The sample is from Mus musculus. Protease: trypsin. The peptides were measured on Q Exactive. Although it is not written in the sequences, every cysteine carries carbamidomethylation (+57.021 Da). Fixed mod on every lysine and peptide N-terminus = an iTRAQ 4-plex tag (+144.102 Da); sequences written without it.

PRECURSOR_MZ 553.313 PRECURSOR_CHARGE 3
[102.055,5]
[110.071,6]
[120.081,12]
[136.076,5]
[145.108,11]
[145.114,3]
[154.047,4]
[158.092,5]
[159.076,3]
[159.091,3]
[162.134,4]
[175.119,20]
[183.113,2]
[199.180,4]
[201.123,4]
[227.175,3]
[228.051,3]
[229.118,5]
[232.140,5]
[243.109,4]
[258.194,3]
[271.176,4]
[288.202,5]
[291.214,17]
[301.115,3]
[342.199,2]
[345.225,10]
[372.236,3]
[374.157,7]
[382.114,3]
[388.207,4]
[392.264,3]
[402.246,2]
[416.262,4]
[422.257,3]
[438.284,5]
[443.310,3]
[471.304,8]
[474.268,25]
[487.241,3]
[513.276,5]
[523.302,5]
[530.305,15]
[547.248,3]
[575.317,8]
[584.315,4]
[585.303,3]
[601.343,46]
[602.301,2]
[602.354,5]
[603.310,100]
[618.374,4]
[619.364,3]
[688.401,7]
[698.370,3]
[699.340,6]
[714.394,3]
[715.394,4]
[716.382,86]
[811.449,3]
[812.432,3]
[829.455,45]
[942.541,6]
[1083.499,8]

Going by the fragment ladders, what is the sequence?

Neutral mass 1656.917 Da (precursor m/z 553.313, 3+).

The y-ion series, read from the C-terminus, with a start of 19.018 (water plus a proton):
y1 175.119: +156.101 = R
y2 288.202: +113.083 = L/I
y3 416.262: +128.060 = Q
y4 530.305: +114.043 = N
y5 601.343: +71.038 = A
y7 829.455: +228.112 = a gap (could be D + L/I, or E + V, or M + P, in either order)
y8 942.541: +113.086 = L/I
From the final y ion to the full peptide (MH+): 715.38 = a gap, left open

b series | from N-terminus | start H+ (1.007):
b1 232.140: +231.133 = S with the terminal +144.10
b2 345.225: +113.085 = L/I
b3 474.268: +129.043 = E
b4 603.310: +129.042 = E

Joining the ladders at b 603.310 and y 942.541: 113.08 = L/I

That gives SLEELL[228.112 Da]ANQLR; these steps do not settle the rest. L is written for L/I.

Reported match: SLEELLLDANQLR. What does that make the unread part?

Gap 228.112 -> LD (228.111)
Calculated mass 1656.917 Da; observed 1656.917 Da.

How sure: 99%
Ion assignments:
* 175.119 = y(1) +R
* 288.202 = y(2) +L
* 416.262 = y(3) +Q
* 530.305 = y(4) +N
* 601.343 = y(5) +A
* 829.455 = y(7) +LD
* 942.541 = y(8) +L
* 232.140 = b(1) +S
* 345.225 = b(2) +L
* 474.268 = b(3) +E
* 603.310 = b(4) +E
* 158.092 = y(1)-NH3
* 271.176 = y(2)-NH3
* 513.276 = y(4)-NH3
* 584.315 = y(5)-NH3
* 699.340 = y(6)-NH3
* 811.449 = y(7)-H2O
* 812.432 = y(7)-NH3
* 585.303 = b(4)-H2O
* 575.317 = a(4)
* 199.180 = int LL-CO
* 201.123 = int LD-CO
* 227.175 = int LL
* 229.118 = int LD
* 243.109 = int NQ
* 301.115 = int DAN
* 102.055 = imm. E
* 145.108 = tag ion